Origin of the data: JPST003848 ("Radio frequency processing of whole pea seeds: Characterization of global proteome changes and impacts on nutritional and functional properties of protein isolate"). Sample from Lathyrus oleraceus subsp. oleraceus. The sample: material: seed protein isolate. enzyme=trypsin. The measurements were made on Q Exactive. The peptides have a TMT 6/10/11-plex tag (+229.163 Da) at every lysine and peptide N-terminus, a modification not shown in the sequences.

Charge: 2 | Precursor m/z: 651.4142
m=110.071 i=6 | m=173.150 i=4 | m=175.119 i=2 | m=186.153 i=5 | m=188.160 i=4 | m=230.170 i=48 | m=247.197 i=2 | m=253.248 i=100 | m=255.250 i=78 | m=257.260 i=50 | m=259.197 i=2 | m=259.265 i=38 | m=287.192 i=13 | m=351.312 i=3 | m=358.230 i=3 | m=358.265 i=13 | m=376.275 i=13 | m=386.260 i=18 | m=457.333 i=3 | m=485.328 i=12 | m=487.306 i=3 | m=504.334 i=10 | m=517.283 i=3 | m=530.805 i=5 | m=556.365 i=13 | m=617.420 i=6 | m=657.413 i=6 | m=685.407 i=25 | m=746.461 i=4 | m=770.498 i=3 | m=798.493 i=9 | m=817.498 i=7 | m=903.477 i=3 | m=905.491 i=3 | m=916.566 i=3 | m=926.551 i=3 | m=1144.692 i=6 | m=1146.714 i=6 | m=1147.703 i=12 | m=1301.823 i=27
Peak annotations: 376.275 [y1] | 504.334 [y2] | 617.420 [y3] | 746.461 [y4] | 817.498 [y5] | 916.566 [y6] | 287.192 [b1] | 386.260 [b2] | 485.328 [b3] | 556.365 [b4] | 685.407 [b5] | 798.493 [b6] | 926.551 [b7] | 487.306 [y2-NH3] | 259.197 [a1] | 358.265 [a2] | 457.333 [a3] | 657.413 [a5] | 770.498 [a6] | 1301.823 [precursor] | 230.170 [tag ion]
Putative peptide: GVVAEIQK
Confidence: almost certain
PTMs: only the fixed ones; Elemental formula: C53[13C]8H106N12[15N]2O16; Precursor mass error: +1.4 ppm; Intensity explained: 42%; Bonds covered: 7 of 7